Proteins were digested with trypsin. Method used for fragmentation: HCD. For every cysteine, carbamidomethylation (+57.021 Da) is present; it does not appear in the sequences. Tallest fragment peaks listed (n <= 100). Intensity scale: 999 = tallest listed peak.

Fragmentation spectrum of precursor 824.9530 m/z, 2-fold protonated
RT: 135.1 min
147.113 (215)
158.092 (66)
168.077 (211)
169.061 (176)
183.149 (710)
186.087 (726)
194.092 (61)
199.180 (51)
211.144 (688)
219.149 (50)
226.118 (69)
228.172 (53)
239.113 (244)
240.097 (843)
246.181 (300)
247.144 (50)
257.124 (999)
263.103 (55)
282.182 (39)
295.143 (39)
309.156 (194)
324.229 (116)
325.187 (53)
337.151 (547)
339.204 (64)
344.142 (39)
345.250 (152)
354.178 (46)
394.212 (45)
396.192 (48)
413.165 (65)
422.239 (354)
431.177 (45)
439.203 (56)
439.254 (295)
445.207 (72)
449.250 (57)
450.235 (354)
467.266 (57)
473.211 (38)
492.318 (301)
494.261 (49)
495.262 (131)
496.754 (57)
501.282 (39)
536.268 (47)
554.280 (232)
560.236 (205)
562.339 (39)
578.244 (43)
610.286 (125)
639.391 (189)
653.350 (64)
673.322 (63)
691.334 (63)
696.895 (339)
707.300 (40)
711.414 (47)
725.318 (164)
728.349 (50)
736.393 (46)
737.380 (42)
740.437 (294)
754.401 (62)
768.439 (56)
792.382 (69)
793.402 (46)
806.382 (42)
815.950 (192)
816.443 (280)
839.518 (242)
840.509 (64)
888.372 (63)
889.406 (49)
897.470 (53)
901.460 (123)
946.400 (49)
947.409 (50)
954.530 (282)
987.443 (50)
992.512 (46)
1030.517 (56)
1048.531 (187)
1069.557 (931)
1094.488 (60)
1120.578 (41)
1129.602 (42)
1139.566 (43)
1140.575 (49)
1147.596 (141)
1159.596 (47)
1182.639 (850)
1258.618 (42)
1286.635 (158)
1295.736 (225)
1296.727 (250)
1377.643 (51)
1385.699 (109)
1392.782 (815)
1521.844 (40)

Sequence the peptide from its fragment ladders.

The 2+ precursor at m/z 824.9530 corresponds to a neutral mass of 1647.891 Da.

The y ladder begins at 19.018 (water plus a proton) and is read from the C-terminus:
y1 147.113: +128.095 = K
y2 246.181: +99.068 = V
y3 345.250: +99.069 = V
y4 492.318: +147.068 = F
y5 639.391: +147.073 = F
y6 740.437: +101.046 = T
y8 954.530: +214.093 = a mass that would fit D + V
y9 1069.557: +115.027 = D
y10 1182.639: +113.082 = L/I
y11 1295.736: +113.097 = L/I
y12 1392.782: +97.046 = P
From the last y ion to the whole peptide (MH+): 256.12 = perhaps Q + Q

b fragments, read from the N-terminus, starting with one proton (1.007):
b2 186.087: +185.080 = a mass that would fit A + N, or G + Q
b3 257.124: +71.037 = A
b4 354.178: +97.054 = P
b5 467.266: +113.088 = L/I

From these steps alone: (185.080 Da)APLLD(214.093 Da)TFFVVK. L is written for L/I.

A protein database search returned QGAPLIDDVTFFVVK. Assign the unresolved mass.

185.080 = QG (calculated 185.080)
214.093 = DV (calculated 214.095)
The whole peptide comes to 1647.887 Da, against 1647.891 measured.

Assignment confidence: 0.99
Explained peaks: y1 at 147.11, a2 at 158.09, b2-H2O at 168.08, b2-NH3 at 169.06, int. PL-CO at 183.15, b2 at 186.09, int. PL at 211.14, int. FV-CO at 219.15, int. GAP at 226.12, y2-H2O at 228.17, b3-H2O at 239.11, b3-NH3 at 240.10, y2 at 246.18, int. FV at 247.14, b3 at 257.12, int. APL at 282.18, int. FF at 295.14, int. PLI at 324.23, b4-NH3 at 337.15, int. GAPL at 339.20, y3 at 345.25, b4 at 354.18, int. FFV at 394.21, int. TFF at 396.19, int. DDVT at 431.18, int. PLID at 439.25, b5-H2O at 449.25, b5-NH3 at 450.24, b5 at 467.27, y4 at 492.32, int. VTFF at 495.26, int. PLIDD at 554.28, b6-H2O at 562.34, y5 at 639.39, int. PLIDDV at 653.35, y12^2 at 696.90, y6 at 740.44, b8-H2O at 792.38, parent-H2O^2 at 815.95, parent-NH3^2 at 816.44, y8 at 954.53, b10-H2O at 992.51, y9 at 1069.56, b11-H2O at 1139.57, b11-H2O isotope at 1140.58, y10 at 1182.64, b12-H2O at 1286.64, y11 at 1295.74, b13-H2O at 1385.70, y12 at 1392.78